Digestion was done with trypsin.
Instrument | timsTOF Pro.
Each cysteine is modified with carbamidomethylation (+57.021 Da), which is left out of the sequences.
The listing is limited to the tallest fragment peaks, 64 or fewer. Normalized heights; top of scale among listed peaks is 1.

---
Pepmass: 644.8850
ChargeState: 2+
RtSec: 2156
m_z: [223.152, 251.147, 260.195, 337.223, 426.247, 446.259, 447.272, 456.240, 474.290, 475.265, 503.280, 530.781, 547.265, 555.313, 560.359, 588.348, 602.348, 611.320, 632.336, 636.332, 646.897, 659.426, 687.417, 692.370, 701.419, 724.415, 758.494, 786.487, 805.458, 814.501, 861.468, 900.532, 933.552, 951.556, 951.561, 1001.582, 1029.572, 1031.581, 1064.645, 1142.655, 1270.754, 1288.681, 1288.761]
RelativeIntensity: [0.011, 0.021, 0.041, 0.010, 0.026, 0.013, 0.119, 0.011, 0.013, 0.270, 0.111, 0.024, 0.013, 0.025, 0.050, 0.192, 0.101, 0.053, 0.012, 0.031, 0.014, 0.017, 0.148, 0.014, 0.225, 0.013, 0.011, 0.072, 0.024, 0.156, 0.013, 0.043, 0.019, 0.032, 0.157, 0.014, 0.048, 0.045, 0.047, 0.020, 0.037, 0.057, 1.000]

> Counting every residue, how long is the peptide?
Residues: 12.

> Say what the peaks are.
y2 260.195; y4 446.259; y5 503.280; y6 602.348; y7 701.419; y8 814.501; y9 951.561; y10 1064.645; b4 475.265; b5 588.348; b6 687.417; b7 786.487; b9 900.532; b10 1029.572; b11 1142.655; y9-H2O 933.552; a4 447.272; a6 659.426; a7 758.494; precursor 1288.761

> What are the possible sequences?
[Gln->pyro-Glu]-QLLHIVVGGELK
ID confidence: almost certain

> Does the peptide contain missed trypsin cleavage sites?
The peptide contains none.

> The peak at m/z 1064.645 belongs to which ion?
The signal at m/z 1064.645 corresponds to y10, namely the last 10 residues (LHIVVGGELK), charge 1+.